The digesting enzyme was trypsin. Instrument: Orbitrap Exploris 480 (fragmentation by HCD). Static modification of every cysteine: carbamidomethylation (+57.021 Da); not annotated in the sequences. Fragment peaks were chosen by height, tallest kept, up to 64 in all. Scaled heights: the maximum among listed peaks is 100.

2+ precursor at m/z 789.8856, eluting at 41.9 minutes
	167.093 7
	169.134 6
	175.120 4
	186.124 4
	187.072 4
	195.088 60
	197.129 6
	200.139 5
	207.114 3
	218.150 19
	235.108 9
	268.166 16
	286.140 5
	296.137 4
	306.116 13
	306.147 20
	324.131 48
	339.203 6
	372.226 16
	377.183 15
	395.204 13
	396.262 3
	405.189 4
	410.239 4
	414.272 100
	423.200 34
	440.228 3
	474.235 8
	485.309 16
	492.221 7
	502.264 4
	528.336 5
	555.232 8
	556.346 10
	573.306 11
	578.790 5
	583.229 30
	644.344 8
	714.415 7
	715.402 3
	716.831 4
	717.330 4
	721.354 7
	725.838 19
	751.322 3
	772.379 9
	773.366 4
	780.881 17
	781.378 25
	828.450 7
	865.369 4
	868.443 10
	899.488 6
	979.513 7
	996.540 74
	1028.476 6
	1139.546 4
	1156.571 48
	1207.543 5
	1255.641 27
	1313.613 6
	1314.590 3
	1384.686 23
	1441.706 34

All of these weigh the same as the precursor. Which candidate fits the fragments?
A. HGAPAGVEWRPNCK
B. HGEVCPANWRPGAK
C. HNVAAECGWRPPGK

Pick B, HGEVCPANWRPGAK.

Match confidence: near certain, 99%
What each peak is:
| m/z | ion |
|---|---|
| 996.540 | y(9) |
| 195.088 | b(2) |
| 1156.571 | y(10) |
| 324.131 | b(3) |
| 1441.706 | y(13) |
| 423.200 | b(4) |
| 583.229 | b(5) |
| 1255.641 | y(11) |
| 781.378 | parent-NH3²⁺ |
| 1384.686 | y(12) |
| 218.150 | y(2) |
| 780.881 | parent-H2O²⁺ |
| 372.226 | y(4) |
| 395.204 | a(4) |
| 555.232 | a(5) |
| 721.354 | y(13)²⁺ |
| 828.450 | y(7) |
| 167.093 | a(2) |
| 979.513 | y(9)-NH3 |
| 899.488 | y(8) |
| 200.139 | y(2)-H2O |
| 286.140 | int. GEV |
| 578.790 | y(10)²⁺ |
| 1207.543 | b(10) |
| 1139.546 | y(10)-NH3 |
| 405.189 | b(4)-H2O |
| 187.072 | int. GE |
| 717.330 | b(13)²⁺ iso1 |
| 865.369 | b(8) |
| 296.137 | a(3) |
| 716.831 | b(13)²⁺ |
| 751.322 | b(7) |